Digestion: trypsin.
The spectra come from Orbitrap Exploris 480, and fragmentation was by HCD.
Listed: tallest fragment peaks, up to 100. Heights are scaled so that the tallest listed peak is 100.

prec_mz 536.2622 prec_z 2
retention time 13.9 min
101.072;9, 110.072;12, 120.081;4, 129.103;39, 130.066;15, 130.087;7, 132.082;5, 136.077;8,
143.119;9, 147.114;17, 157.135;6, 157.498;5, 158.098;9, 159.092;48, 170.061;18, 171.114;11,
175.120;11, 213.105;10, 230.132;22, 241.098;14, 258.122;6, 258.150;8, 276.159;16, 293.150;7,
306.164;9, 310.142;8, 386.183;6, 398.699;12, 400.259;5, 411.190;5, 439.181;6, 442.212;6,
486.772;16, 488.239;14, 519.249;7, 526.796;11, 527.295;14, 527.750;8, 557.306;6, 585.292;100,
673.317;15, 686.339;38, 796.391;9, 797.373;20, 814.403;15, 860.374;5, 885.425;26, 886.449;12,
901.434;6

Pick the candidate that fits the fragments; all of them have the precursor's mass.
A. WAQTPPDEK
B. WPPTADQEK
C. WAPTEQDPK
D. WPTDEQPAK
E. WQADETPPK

The answer is WAQTPPDEK, option A. Matched fragment ions of the b and y series: 10 for A, 4 for B, 4 for C, 2 for D and 4 for E.

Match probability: 99%
Annotated peaks:
mz,ion
585.292,y(5)
159.092,W immonium
129.103,y(1)-H2O
686.339,y(6)
885.425,y(8)
230.132,a(2)
797.373,y(7)-NH3
147.114,y(1)
276.159,y(2)
814.403,y(7)
488.239,y(4)
398.699,y(7)-H2O(2+)
796.391,y(7)-H2O
101.072,Q immonium
258.150,y(2)-H2O
527.750,precursor-NH3(2+)
310.142,internal PPD
130.087,y(1)-NH3
293.150,y(5)(2+)
386.183,b(3)
258.122,b(2)
411.190,internal TPPD